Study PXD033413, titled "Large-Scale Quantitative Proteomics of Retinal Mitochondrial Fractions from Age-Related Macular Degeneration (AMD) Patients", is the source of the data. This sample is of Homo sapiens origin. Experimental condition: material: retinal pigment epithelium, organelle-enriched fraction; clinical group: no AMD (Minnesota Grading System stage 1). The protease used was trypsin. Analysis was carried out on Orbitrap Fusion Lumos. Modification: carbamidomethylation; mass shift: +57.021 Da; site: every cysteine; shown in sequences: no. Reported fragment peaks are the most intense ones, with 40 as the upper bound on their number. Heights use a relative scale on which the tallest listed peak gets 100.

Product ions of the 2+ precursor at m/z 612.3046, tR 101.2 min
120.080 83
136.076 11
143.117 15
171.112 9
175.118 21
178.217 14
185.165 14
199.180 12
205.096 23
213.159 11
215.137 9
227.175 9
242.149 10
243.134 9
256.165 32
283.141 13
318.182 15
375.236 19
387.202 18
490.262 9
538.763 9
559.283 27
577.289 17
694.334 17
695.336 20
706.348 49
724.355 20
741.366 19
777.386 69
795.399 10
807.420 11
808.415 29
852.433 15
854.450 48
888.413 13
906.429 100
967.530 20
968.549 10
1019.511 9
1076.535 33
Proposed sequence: no reliable match
Observed mass: 1222.595 Da